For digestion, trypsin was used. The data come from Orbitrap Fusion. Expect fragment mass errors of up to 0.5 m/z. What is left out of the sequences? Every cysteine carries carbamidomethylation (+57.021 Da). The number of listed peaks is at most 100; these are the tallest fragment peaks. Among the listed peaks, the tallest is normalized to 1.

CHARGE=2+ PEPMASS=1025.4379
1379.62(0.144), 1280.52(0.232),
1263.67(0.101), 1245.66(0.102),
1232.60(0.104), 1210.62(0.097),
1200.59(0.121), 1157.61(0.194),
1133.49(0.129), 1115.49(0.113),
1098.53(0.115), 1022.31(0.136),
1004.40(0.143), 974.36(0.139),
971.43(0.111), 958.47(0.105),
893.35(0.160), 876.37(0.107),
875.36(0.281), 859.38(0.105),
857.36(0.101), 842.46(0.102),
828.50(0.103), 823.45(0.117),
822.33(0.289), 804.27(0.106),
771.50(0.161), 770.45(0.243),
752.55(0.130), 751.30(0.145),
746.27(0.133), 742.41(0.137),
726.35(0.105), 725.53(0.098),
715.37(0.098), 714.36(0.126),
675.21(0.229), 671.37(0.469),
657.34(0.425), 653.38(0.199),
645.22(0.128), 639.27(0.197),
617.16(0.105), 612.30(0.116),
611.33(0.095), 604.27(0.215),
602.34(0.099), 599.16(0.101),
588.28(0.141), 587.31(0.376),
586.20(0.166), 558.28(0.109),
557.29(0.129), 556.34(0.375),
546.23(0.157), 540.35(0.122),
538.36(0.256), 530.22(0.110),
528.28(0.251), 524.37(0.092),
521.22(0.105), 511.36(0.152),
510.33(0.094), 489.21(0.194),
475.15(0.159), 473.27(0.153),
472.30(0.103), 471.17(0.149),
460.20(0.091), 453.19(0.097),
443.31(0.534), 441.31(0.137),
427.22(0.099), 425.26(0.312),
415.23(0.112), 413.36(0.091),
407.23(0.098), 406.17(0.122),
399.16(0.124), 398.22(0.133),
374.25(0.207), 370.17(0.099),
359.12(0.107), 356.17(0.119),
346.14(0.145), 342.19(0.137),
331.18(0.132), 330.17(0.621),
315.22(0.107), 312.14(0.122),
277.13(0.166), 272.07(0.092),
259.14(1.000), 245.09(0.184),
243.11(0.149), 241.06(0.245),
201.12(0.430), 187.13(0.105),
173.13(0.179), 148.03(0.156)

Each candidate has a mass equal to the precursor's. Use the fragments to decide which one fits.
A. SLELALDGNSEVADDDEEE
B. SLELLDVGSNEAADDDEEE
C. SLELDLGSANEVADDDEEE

B = SLELLDVGSNEAADDDEEE. Count of matched b and y ions: 10 for A, 17 for B and 12 for C.

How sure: 99%
Peak assignments:
148.03 y1
173.13 a2
201.12 b2
259.14 y2-H2O
277.13 y2
312.14 b3-H2O
330.17 b3
406.17 y3
415.23 a4
425.26 b4-H2O
443.31 b4
521.22 y4
528.28 a5
538.36 b5-H2O
556.34 b5
557.29 b5 iso1
653.38 b6-H2O
671.37 b6
742.41 a7
751.30 y6
770.45 b7
804.27 y7-H2O
822.33 y7
823.45 y7 iso1
875.36 y8-H2O
876.37 y8-H2O iso1
893.35 y8
1004.40 y9-H2O
1022.31 y9
1157.61 b11
1210.62 b12-H2O
1280.52 y12
1379.62 y13